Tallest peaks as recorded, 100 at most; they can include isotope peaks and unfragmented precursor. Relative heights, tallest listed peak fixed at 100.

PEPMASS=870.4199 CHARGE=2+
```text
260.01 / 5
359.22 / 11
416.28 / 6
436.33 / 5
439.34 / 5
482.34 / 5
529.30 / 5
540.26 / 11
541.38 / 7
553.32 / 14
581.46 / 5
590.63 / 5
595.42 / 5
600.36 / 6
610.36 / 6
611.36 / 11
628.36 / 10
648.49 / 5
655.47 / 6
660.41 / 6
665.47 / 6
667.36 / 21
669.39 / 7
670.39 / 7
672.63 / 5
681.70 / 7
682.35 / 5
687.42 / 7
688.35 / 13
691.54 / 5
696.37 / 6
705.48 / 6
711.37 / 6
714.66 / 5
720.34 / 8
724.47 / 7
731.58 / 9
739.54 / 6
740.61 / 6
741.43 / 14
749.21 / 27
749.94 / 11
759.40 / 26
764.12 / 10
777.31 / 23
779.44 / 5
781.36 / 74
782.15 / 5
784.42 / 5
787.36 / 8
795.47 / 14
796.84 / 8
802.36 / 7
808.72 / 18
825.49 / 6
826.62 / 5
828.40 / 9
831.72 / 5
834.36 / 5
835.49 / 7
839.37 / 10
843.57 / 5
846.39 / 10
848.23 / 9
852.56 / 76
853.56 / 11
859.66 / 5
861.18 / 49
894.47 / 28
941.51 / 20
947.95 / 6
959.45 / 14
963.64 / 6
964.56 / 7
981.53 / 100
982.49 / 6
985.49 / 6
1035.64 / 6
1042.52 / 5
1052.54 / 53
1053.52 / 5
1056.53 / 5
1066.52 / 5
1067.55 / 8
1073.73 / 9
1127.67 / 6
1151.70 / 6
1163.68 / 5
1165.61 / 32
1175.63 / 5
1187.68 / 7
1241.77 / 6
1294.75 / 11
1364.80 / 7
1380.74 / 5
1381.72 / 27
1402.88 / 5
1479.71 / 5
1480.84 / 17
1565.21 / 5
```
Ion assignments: 439.34: y3; 553.32: y4; 667.36: y5; 781.36: y6; 894.47: y7; 981.53: y8; 1052.54: y9; 1165.61: y10; 1294.75: y11; 1381.72: y12; 1480.84: y13; 359.22: b3; 688.35: b6; 759.40: b7; 846.39: b8; 959.45: b9; 1187.68: b11; 964.56: y8-NH3; 670.39: b6-H2O; 741.43: b7-H2O; 828.40: b8-H2O; 941.51: b9-H2O; 1056.53: b10-NH3; 660.41: a6; 861.18: p-H2O(2+); 982.49: y8 isotope; 1053.52: y9 isotope
Best hit: MQVSELASLNNNTYR
Estimated probability: 99%
Formula: C72H118N22O26S
Monoisotopic mass: 1738.8308 Da
Matched intensity: 50%
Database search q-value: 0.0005
Organism: Bacillus subtilis
Neutral mass: 1738.825 Da
Termini: one end was not made by the enzyme
Residues the ladder does not order: M1-Q2, T13-R15

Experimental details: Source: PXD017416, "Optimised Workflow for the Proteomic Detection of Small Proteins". Taxonomy: Bacillus subtilis subsp. subtilis str. 168. Experimental condition: strain: 168 trp+; material: cells; extract: trypsin digest; method: LTQ Orbitrap Elite, CID. The protease here was trypsin. Dissociation method: CID. Low-resolution MS/MS; allow 0.5 m/z on fragment masses.